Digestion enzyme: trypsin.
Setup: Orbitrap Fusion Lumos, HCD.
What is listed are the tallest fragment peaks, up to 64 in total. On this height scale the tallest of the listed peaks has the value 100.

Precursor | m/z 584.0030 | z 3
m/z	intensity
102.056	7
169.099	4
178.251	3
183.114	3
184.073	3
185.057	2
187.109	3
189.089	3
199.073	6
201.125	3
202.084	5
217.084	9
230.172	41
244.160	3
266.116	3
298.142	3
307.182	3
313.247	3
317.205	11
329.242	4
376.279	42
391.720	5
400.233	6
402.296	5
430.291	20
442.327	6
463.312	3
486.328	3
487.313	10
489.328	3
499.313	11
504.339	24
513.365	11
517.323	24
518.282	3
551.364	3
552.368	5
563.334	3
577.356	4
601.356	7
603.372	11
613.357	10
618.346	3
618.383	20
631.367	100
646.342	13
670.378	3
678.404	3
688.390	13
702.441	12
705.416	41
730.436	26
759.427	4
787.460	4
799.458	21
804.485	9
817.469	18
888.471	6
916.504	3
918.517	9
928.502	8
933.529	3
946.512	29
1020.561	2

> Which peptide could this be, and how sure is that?
1. [+229.1629]-SLSNVSEVSNQK[+229.1629] | 99%

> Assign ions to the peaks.
y1 +K[+229.1629] = 376.28, y2 +Q = 504.34, y3 +N = 618.38, y4 +S = 705.42, y5 +V = 804.49, y6 +E = 933.53, y7 +S = 1020.56, b1 +[+229.1629]-S = 317.21, b2 +L = 430.29, b3 +S = 517.32, b4 +N = 631.37, b5 +V = 730.44, b6 +S = 817.47, b7 +E = 946.51, y2-H2O = 486.33, y2-NH3 = 487.31, y2-NH3++ = 244.16, y3-NH3 = 601.36, y4-NH3 = 688.39, y5-NH3 = 787.46, y6-NH3 = 916.50, b3-H2O = 499.31, b4-H2O = 613.36, b6-H2O = 799.46, b7-H2O = 928.50, a2 = 402.30, a3 = 489.33, a4 = 603.37, a5 = 702.44, a7 = 918.52, int. VS-H2O = 169.10, int. LS-H2O = 183.11, int. SN-H2O = 184.07, int. VS = 187.11, int. SE-CO = 189.09, int. SE-H2O = 199.07, int. LS = 201.13, int. SN = 202.08, int. SE = 217.08, immonium E = 102.06, tag ion = 230.17

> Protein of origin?
GCN5-related N-acetyltransferase (Dhaf_3210, B8G1H7), residues 151 to 162.

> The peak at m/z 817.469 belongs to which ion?
You are looking at b6 at m/z 817.469, which corresponds to the first 6 residues (SLSNVS), charge 1+.